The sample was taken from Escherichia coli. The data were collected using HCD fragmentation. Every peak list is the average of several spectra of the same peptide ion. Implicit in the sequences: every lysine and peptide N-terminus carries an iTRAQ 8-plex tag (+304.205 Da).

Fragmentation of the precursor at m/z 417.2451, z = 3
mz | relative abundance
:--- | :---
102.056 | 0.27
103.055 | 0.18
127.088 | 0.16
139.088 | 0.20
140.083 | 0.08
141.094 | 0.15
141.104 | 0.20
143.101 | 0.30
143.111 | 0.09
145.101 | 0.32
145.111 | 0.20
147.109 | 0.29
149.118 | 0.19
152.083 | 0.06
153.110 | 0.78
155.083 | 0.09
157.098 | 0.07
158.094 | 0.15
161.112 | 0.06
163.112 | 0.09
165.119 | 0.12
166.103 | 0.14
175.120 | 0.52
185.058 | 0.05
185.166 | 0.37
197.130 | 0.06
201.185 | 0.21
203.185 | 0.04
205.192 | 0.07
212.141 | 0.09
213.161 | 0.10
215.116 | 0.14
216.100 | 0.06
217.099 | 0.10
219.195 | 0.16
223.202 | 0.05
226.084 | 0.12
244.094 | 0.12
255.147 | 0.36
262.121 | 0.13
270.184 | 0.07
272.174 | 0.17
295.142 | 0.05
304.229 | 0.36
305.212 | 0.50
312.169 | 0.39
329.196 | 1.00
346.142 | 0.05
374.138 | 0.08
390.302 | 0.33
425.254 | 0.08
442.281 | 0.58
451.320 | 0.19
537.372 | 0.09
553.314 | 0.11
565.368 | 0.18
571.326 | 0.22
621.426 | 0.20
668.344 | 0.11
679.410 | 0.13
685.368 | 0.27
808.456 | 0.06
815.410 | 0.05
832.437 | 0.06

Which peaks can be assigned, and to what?
102.056 [immonium E], 158.094 [y1-NH3], 175.120 [y1], 255.147 [y2-NH3], 272.174 [y2], 305.212 [whole tag], 312.169 [y3-NH3], 329.196 [y3], 390.302 [a1], 425.254 [y4-NH3], 442.281 [y4], 537.372 [a2], 553.314 [y5-H2O], 565.368 [b2], 571.326 [y5], 668.344 [y6-NH3], 679.410 [b3], 685.368 [y6], 808.456 [b4], 815.410 [y7-NH3], 832.437 [y7]

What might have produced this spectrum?
LFNELGPR (almost certain)

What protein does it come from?
Large ribosomal subunit protein bL17 (rplQ, P0AG44), residues 79 to 86.

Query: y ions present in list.
y1, y2, y3, y4, y5, y6 and y7.

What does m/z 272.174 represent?
mz=272.174; ion=y2; description=the last 2 residues (PR), charge 1+

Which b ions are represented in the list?
b2, b3 and b4.